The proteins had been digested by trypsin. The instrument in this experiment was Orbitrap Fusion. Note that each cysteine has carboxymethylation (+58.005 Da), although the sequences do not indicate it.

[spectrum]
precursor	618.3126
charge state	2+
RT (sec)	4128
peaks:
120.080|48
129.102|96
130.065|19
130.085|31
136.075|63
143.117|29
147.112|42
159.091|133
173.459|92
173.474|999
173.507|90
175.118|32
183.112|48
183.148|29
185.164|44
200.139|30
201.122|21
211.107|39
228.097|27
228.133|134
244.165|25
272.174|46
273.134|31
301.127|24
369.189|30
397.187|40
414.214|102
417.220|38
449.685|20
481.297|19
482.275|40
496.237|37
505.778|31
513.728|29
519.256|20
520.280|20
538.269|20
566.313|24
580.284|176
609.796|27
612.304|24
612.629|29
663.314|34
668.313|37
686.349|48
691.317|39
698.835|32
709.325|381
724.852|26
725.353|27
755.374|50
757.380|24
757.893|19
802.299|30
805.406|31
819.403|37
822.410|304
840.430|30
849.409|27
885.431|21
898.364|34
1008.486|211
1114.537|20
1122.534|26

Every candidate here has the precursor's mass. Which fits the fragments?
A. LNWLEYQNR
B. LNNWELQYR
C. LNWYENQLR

Option: A; peptide: LNWLEYQNR. Matched b and y ions by option: 10 for A, 4 for B and 6 for C.

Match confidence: 99%
Annotation: 175.118 y1; 417.220 y3; 580.284 y4; 709.325 y5; 822.410 y6; 1008.486 y7; 1122.534 y8; 228.133 b2; 414.214 b3; 819.403 b6; 691.317 y5-H2O; 496.237 y7-NH3²⁺; 211.107 b2-NH3; 397.187 b3-NH3; 200.139 a2; 609.796 prec-NH3²⁺; 273.134 internal-NW-CO; 301.127 internal-NW; 136.075 immonium Y; 159.091 immonium W